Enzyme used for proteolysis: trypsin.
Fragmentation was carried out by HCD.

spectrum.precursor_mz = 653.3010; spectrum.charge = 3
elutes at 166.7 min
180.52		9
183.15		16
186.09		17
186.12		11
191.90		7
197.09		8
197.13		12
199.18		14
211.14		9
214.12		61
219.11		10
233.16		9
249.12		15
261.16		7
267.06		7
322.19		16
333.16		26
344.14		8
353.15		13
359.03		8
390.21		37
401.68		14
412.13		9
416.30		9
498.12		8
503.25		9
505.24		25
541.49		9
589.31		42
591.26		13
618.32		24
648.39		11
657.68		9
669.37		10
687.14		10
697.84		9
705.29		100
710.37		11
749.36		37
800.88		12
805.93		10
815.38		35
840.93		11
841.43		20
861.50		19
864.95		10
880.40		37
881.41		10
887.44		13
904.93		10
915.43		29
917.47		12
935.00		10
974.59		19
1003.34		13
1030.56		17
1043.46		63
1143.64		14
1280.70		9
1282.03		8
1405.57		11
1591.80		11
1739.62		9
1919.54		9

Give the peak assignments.
ion	m/z
y4	390.21
y5 +D	505.24
y6 +L	618.32
y7 +M	749.36
y8 +M	880.40
y9 +Y	1043.46
b5	591.26
b6 +N	705.29
b6++	353.15
b7++ +P	401.68
b8 +L	915.43
b6-H2O++	344.14
a8	887.44

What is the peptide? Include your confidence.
{"DRDGFNPLYMMLDSGAR": 0.99}

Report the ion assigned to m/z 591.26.
m/z 591.26 is due to b5, that is, the first 5 residues (DRDGF), charge 1+.